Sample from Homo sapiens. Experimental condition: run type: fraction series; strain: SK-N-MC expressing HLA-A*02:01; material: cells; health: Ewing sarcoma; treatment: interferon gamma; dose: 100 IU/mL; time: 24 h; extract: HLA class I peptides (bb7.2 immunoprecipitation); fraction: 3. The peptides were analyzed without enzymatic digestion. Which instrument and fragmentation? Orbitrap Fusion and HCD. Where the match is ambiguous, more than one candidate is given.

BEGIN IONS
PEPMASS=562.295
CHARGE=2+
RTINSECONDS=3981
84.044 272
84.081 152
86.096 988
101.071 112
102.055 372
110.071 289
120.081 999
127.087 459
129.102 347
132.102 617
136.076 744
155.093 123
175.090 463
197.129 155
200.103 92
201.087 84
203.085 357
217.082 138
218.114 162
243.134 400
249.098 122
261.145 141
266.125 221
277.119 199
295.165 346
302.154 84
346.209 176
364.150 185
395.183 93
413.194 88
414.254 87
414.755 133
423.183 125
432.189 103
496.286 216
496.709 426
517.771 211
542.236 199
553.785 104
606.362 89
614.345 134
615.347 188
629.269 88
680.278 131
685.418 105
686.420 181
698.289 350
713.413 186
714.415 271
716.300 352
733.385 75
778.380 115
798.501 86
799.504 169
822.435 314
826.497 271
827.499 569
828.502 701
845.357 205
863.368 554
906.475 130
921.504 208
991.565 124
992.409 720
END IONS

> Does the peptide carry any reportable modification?
No modifications to list.

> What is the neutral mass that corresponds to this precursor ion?
Multiplying (m/z − 1.00728) by 2 gives a neutral mass of 1122.575 Da.

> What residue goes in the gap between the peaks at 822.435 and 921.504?
The residue matching the gap of 99.069 is valine (V), residue mass 99.068.

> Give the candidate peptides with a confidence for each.
AMVSEFLKQA
Confidence: very strong, 99%

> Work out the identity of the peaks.
y2 +QA = 218.114; y3 +K = 346.209; y5 +FL = 606.362; y7 +SE = 822.435; y8 +V = 921.504; b2 +AM = 203.085; b3 +V = 302.154; b7 = 778.380; b8 +K = 906.475; b9^2 +Q = 517.771; y2-18 = 200.103; y2-17 = 201.087; a2 = 175.090; parent-17^2 = 553.785; internal SEF = 364.150; Imm-E-18 = 84.044; Imm-K-17 = 84.081; Imm-L/I = 86.096; Imm-Q = 101.071; Imm-E = 102.055; Imm-F = 120.081
Another precursor seems to contribute: HQFESSFEL/2 at m/z 562.26, with y1 = 132.102; y2 = 261.145; b2 = 266.125; b3 = 413.194; b4 = 542.236; b5 = 629.269; b6 = 716.300; b7 = 863.368; b8 = 992.409